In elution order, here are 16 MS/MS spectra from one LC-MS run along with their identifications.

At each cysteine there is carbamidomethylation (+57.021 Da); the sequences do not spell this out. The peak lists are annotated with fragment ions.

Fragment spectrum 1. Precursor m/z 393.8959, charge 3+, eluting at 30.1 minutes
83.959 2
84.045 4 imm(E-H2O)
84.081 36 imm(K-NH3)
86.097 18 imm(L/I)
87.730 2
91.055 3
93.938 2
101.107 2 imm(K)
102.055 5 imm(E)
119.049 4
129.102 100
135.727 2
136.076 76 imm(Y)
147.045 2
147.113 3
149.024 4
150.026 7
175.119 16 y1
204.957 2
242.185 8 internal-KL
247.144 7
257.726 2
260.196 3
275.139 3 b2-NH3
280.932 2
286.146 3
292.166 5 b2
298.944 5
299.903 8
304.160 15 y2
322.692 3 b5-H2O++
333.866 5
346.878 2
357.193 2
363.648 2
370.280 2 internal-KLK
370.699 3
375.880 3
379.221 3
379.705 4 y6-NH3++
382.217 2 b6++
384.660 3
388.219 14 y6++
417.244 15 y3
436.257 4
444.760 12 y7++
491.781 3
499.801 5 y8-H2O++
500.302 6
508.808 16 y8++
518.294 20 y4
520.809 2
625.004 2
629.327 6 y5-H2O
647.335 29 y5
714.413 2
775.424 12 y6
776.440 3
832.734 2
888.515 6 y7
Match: YKLKETLER
Reliability: high
Formula: C53H90N14O16
Theoretical neutral mass: 1178.6659 Da
Protein: Stage IV sporulation protein A (BATR1942_09270, A0ABM5LYL6)
Observed mass: 1178.666 Da

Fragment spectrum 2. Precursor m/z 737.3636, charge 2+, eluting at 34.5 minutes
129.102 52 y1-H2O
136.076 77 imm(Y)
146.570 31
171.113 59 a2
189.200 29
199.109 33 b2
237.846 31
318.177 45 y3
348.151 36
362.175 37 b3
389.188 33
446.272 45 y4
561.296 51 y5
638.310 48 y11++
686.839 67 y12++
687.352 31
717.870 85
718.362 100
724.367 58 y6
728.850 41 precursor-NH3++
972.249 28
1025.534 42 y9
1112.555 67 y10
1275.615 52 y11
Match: TPYSSTIYDKNGK
Reliability: high
Formula: C65H100N16O23
Theoretical neutral mass: 1472.7147 Da
Protein: Peptidoglycan glycosyltransferase (Penicillin-binding proteins 1A and 1B) (BATR1942_09020, A0ABN3ZBA4)
Observed mass: 1472.713 Da

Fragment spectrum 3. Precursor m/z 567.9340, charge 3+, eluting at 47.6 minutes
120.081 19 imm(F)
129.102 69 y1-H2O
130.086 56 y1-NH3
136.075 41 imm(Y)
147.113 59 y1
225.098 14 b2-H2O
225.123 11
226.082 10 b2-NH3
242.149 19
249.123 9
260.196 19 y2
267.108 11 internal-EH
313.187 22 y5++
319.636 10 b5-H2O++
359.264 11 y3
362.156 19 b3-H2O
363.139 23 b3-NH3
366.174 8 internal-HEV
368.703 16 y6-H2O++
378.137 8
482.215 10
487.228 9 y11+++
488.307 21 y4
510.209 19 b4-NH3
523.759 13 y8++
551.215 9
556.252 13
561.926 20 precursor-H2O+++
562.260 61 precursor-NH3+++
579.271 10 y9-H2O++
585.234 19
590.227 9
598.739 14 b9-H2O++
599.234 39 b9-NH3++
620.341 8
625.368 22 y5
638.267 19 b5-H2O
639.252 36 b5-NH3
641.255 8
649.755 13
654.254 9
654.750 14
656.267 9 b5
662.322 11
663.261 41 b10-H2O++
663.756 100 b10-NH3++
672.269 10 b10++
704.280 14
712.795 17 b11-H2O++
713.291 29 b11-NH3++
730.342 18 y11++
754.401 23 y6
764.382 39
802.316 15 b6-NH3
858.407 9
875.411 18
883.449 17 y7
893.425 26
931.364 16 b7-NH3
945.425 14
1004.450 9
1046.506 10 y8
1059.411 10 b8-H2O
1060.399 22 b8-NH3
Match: QNHFEYEEHEVLK
Reliability: high
Formula: C76H108N20O25
Theoretical neutral mass: 1700.7794 Da
Protein: ABC efflux transporter ATP-binding protein (BATR1942_04980, A0ABN3Z7D6)
Observed mass: 1700.780 Da

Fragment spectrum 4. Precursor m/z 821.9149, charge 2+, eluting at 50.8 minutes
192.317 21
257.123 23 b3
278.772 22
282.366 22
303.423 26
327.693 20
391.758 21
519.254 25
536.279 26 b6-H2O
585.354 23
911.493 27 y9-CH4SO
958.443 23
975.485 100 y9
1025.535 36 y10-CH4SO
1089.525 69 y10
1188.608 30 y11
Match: AANPTVNPNTLQAGM[+15.9949]K
Reliability: fairly high
Formula: C68H115N21O24S
Theoretical neutral mass: 1641.8145 Da
Protein: Spore cortex lytic enzyme (BATR1942_00375, A0ABN3Z4V8)
Observed mass: 1641.815 Da

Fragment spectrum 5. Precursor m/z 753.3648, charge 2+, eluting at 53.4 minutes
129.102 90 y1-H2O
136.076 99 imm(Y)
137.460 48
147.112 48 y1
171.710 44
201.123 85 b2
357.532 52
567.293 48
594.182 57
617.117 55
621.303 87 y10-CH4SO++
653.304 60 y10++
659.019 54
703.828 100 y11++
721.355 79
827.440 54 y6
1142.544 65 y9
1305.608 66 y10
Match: VTYDEAKEYM[+15.9949]LK
Reliability: fairly high
Formula: C67H104N14O23S
Theoretical neutral mass: 1504.7119 Da
Protein: Oligopeptidase F (BATR1942_03410, A0ABM5LV82)
Observed mass: 1504.715 Da

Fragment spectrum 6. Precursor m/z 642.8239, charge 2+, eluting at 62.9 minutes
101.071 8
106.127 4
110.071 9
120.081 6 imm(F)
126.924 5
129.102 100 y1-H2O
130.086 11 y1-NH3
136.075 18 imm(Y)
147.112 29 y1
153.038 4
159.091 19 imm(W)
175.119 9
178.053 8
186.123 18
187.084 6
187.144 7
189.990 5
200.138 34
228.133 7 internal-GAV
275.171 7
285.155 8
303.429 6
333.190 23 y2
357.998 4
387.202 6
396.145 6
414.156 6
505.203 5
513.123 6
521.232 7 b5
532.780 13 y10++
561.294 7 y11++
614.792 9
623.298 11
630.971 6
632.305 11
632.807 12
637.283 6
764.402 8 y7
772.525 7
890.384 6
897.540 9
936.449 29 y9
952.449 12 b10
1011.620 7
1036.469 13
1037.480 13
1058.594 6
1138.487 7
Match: YGKGDGFGAVWK
Reliability: high
Formula: C61H85N15O16
Theoretical neutral mass: 1283.6299 Da
Protein: Hit-family hydrolase (BATR1942_02645, A0ABM5LU96)
Observed mass: 1283.633 Da

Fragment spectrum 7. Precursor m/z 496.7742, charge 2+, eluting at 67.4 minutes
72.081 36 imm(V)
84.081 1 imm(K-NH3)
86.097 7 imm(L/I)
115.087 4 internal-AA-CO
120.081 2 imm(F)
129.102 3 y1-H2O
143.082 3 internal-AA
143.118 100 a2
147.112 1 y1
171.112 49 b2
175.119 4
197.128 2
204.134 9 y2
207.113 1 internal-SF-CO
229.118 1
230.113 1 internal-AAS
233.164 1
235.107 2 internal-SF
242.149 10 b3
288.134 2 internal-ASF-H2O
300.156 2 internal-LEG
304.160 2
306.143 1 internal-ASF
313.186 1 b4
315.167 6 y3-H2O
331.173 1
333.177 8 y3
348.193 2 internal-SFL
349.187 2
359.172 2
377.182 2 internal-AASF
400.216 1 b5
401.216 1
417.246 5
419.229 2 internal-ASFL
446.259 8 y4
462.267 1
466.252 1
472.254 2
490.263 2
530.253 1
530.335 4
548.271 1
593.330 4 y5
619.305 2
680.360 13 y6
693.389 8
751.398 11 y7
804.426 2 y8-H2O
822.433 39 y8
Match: AVAASFLEGK
Reliability: high
Formula: C45H73N11O14
Theoretical neutral mass: 991.5338 Da
Protein: Enoyl-CoA hydratase (BATR1942_02825, A0ABN3ZBH4)
Observed mass: 991.534 Da

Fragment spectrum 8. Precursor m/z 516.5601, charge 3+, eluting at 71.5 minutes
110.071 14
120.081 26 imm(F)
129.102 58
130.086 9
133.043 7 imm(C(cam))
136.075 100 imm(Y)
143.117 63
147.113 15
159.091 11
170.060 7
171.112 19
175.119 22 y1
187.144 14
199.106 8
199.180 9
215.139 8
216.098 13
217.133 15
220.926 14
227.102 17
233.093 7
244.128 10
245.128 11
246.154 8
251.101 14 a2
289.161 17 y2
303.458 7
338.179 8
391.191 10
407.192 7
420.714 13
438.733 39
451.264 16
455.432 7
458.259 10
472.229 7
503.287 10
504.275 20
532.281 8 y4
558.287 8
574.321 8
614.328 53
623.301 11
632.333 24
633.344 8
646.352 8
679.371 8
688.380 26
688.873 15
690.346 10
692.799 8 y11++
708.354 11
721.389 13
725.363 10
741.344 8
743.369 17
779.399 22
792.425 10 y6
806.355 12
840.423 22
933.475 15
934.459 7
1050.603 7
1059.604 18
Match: YDDCMAFLKDNR
Reliability: fairly high
Formula: C65H98N18O22S2
Theoretical neutral mass: 1546.6544 Da
Protein: Cytochrome P450 of bacillaene metabolism (BATR1942_06420, A0ABN3ZBQ5)
Observed mass: 1546.658 Da

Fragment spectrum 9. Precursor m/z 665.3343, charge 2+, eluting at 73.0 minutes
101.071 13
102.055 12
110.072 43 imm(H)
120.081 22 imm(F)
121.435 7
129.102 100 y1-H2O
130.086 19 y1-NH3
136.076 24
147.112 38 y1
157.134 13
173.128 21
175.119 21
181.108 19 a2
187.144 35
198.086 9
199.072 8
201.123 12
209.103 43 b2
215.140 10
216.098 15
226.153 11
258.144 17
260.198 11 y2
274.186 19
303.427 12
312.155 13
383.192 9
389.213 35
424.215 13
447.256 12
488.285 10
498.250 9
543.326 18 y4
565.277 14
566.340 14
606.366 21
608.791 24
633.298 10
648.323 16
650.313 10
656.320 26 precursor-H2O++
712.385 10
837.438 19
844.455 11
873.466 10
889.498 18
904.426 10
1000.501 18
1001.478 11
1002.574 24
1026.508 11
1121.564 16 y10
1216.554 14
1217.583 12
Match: HAGFTDGTPWLK
Reliability: fairly high
Formula: C62H88N16O17
Theoretical neutral mass: 1328.6513 Da
Protein: oligo-1,6-glucosidase (BATR1942_20050, A0ABM5M4A6)
Observed mass: 1328.654 Da

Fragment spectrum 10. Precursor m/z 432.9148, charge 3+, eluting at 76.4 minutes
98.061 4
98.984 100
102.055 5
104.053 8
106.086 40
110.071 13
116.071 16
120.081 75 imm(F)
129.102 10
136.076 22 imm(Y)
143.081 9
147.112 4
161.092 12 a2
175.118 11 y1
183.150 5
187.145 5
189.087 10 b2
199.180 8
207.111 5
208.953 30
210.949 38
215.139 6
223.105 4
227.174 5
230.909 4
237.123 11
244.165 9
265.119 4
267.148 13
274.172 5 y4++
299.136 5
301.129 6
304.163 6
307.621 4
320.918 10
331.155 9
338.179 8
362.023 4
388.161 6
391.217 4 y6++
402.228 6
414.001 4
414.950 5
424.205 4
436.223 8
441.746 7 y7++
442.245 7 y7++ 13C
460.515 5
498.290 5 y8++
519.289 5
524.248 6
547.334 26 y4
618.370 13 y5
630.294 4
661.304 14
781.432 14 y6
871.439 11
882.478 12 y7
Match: STLLTYAPFKR
Reliability: high
Formula: C61H97N15O16
Theoretical neutral mass: 1295.7238 Da
Protein: IolR (BATR1942_17895, A0ABM5M347)
Observed mass: 1295.723 Da

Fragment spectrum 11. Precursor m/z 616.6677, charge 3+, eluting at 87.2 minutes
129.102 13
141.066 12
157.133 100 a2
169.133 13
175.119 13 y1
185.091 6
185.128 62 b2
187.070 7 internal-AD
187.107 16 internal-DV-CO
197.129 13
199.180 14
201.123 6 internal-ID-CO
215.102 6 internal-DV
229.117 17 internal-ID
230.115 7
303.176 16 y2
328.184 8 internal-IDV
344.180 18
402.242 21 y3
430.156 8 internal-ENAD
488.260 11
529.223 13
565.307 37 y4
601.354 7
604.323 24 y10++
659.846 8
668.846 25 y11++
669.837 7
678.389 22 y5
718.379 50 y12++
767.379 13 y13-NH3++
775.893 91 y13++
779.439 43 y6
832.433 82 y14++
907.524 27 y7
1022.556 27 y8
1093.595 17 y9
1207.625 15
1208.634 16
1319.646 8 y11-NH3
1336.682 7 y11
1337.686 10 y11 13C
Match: ALIDVENADKTLYVQR
Reliability: high
Formula: C81H134N22O27
Theoretical neutral mass: 1846.9789 Da
Protein: FeS assembly protein SufD (BATR1942_14265, A0ABM5M137)
Observed mass: 1846.981 Da

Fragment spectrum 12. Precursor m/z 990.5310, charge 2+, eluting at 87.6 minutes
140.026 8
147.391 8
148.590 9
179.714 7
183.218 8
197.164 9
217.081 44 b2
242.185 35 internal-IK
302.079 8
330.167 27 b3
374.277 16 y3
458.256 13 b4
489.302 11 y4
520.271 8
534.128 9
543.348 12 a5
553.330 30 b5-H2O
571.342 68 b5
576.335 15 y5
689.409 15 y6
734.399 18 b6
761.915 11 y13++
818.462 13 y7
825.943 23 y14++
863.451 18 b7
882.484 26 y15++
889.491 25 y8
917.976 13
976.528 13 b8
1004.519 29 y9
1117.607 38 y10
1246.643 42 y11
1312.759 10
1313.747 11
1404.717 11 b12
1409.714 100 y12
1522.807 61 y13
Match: SEIKLYEIDAELSDKVK
Reliability: high
Formula: C88H146N20O31
Theoretical neutral mass: 1979.0463 Da
Protein: Polyribonucleotide nucleotidyltransferase (pnp, A0ABM5LWP3)
Observed mass: 1979.047 Da

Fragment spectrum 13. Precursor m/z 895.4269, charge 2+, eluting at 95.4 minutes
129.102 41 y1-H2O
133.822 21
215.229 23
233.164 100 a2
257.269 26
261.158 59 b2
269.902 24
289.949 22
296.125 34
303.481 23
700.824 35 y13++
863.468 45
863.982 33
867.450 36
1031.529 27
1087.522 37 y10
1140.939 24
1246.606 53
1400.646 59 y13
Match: FIEPSEGYLACGYVGK
Reliability: fairly high
Formula: C82H120N18O25S
Theoretical neutral mass: 1788.8393 Da
Protein: Coenzyme A biosynthesis bifunctional protein CoaBC (coaBC, A0ABN3Z8F5)
Observed mass: 1788.839 Da

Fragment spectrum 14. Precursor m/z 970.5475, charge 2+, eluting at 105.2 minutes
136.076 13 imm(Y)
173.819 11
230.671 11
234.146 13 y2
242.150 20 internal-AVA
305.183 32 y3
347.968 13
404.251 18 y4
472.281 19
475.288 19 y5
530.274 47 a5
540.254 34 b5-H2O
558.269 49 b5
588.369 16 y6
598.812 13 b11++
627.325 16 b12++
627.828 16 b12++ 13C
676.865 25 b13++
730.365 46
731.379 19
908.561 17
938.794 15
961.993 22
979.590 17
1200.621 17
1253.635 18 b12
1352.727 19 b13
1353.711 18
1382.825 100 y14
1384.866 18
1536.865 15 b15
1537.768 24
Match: YVASHPSIEVLGVIAVASK
Reliability: fairly high
Formula: C89H146N22O26
Theoretical neutral mass: 1939.0779 Da
Protein: Stage V sporulation germinant protein (BATR1942_09975, A0ABM5LYZ0)
Observed mass: 1939.080 Da

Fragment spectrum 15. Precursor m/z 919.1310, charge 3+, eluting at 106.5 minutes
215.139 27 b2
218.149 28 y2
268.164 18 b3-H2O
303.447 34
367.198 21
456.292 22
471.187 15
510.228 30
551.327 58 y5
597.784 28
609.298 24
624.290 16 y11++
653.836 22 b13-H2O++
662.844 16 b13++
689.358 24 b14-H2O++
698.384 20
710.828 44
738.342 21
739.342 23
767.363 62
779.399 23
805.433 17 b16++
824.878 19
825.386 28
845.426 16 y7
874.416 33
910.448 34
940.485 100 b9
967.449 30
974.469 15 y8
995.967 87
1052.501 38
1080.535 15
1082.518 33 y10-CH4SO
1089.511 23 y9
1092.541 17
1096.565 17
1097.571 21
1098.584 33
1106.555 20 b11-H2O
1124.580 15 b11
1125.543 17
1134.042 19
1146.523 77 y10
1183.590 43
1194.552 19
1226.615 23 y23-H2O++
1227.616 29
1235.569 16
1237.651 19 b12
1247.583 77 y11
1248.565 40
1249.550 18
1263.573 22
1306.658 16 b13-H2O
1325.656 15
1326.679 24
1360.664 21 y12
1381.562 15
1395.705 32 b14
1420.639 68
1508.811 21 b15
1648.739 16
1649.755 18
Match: LTALGEHFAPSLSALTGDEM[+15.9949]FPHVAK
Reliability: high
Formula: C124H191N31O38S
Theoretical neutral mass: 2754.3687 Da
Protein: UPF0637 protein BATR1942_05100 (BATR1942_05100, A0ABN3Z907)
Observed mass: 2754.371 Da

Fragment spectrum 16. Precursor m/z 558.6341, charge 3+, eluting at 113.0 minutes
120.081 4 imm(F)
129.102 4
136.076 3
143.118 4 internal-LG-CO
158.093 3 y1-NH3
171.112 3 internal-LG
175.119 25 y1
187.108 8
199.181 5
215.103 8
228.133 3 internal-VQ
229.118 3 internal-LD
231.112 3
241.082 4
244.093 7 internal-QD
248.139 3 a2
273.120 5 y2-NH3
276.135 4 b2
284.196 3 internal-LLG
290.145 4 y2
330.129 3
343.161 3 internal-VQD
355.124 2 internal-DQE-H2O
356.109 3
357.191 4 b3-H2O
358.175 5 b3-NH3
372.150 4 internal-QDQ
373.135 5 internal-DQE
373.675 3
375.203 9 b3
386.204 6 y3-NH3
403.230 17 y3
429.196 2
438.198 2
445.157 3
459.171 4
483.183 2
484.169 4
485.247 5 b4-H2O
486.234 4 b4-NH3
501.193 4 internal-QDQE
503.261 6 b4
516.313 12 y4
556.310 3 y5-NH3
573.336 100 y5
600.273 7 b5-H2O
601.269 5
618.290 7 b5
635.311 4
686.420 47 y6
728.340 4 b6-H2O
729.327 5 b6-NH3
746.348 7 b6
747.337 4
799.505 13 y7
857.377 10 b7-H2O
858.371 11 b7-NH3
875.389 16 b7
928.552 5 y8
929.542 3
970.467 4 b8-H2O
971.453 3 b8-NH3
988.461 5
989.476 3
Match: QFVQDQELLGILDR
Reliability: high
Formula: C74H120N20O24
Theoretical neutral mass: 1672.8784 Da
Protein: Spore coat protein (BATR1942_02180, A0ABM5LUP9)
Observed mass: 1672.880 Da

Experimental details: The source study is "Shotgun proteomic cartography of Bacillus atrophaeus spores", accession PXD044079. The sample was sourced from Bacillus atrophaeus ATCC 9372. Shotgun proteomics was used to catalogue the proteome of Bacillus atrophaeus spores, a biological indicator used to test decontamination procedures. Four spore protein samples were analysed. Sample details: strain: ATCC 9372; material: spores; extract: SDS-PAGE single band, trypsin digest. Digested with trypsin. Note that the instrument was Q Exactive HF.